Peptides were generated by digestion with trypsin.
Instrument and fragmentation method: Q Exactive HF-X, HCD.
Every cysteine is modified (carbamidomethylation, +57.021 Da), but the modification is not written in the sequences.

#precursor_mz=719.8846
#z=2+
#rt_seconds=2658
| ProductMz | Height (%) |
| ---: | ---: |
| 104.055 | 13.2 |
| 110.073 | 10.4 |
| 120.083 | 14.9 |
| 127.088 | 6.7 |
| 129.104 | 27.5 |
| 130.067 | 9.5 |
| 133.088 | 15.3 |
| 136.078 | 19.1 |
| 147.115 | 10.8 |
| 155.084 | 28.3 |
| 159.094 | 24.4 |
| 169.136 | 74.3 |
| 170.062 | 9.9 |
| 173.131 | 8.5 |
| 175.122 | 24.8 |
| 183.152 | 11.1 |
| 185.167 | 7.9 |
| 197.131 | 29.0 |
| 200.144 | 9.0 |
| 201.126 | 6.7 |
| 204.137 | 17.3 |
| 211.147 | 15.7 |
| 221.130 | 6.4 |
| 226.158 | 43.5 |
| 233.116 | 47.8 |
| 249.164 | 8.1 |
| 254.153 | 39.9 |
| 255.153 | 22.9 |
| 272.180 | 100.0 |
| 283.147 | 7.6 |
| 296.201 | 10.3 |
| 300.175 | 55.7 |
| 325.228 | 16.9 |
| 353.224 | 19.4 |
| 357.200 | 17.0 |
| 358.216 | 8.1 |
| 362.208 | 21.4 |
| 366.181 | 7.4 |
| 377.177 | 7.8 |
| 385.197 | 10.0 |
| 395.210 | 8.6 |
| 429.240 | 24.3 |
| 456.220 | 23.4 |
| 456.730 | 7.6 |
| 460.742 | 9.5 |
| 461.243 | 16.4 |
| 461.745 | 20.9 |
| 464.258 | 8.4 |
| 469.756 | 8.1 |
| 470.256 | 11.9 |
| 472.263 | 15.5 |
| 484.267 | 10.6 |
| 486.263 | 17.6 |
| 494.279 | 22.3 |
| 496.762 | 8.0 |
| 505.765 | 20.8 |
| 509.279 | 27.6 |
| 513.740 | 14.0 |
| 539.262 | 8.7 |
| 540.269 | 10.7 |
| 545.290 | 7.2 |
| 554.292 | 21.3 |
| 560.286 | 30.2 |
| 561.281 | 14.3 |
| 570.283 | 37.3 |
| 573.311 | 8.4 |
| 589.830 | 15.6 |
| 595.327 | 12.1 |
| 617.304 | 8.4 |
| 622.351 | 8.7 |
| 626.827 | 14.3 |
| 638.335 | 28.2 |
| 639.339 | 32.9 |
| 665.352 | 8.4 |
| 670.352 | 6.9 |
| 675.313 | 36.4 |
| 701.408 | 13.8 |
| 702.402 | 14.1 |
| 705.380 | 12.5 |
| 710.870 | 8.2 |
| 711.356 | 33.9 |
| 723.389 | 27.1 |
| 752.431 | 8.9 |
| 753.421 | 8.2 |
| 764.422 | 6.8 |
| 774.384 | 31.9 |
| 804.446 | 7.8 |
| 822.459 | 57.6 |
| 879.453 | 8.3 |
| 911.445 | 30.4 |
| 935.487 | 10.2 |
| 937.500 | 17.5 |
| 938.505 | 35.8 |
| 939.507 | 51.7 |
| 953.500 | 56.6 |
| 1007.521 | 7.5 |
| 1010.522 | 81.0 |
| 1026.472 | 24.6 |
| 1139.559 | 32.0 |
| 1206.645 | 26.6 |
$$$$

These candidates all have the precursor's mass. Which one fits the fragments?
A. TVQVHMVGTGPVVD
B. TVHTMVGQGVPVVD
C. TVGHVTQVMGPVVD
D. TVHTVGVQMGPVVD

C - TVGHVTQVMGPVVD. Counting the matched b and y ions gives 9 for A, 9 for B, 15 for C and 12 for D.

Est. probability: 99%
Assigned peaks: 104.055 = immonium M; 110.073 = immonium H; 173.131 = a2; 201.126 = b2; 233.116 = y2; 254.153 = GPV internal; 296.201 = PVV internal; 353.224 = GPVV internal; 385.197 = VMGP internal; 395.210 = b4; 429.240 = y4; 486.263 = y5; 494.279 = b5; 496.762 = b10-18(2+); 505.765 = b10(2+); 545.290 = b11-18(2+); 554.292 = b11(2+); 595.327 = b6; 617.304 = y6; 705.380 = b7-18; 710.870 = p-18(2+); 723.389 = b7; 804.446 = b8-18; 822.459 = b8; 935.487 = b9-18; 953.500 = b9; 1010.522 = b10; 1206.645 = b12